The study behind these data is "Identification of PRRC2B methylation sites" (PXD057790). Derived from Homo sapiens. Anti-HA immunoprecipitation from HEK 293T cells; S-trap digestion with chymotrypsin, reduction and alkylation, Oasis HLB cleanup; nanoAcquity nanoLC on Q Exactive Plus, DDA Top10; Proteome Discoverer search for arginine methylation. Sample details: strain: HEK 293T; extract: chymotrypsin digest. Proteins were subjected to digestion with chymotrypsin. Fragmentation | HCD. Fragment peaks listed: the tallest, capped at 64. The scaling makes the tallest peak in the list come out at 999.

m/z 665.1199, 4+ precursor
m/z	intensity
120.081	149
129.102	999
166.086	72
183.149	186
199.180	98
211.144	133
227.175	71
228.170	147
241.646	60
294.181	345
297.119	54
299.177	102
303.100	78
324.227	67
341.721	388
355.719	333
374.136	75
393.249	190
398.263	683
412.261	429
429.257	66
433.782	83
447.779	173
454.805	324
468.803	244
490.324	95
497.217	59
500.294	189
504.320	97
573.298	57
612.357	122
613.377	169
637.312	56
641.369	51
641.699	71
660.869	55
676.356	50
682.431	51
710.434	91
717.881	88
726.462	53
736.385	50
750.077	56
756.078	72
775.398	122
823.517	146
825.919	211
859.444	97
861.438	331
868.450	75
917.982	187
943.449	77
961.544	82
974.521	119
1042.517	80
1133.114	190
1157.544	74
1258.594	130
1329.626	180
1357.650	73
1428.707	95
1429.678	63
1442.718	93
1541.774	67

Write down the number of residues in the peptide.
It contains 25 residues.

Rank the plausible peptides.
* RSGKAPILIATDVASRGLDVEDVKF - confident, 99%

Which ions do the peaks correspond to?
| m/z | ion |
|---|---|
| 120.081 | imm(F) |
| 166.086 | y1 |
| 183.149 | internal PI-CO |
| 199.180 | internal IL-CO |
| 211.144 | internal PI |
| 227.175 | internal IL |
| 228.170 | internal VK |
| 241.646 | b5-H2O++ |
| 294.181 | y2 |
| 299.177 | b6++ |
| 324.227 | internal PIL |
| 355.719 | b7++ |
| 393.249 | y3 |
| 412.261 | b8++ |
| 429.257 | b4 |
| 468.803 | b9++ |
| 500.294 | b5 |
| 504.320 | b10++ |
| 612.357 | b12++ |
| 637.312 | y5 |
| 641.369 | b19+++ |
| 641.699 | b19+++ 13C |
| 660.869 | parent-NH3++++ |
| 682.431 | a7 |
| 710.434 | b7 |
| 717.881 | y13++ |
| 736.385 | y6 |
| 775.398 | y14++ |
| 823.517 | b8 |
| 825.919 | y15++ |
| 861.438 | y16++ |
| 917.982 | y17++ |
| 961.544 | b19++ |
| 974.521 | y18++ |
| 1133.114 | b22++ |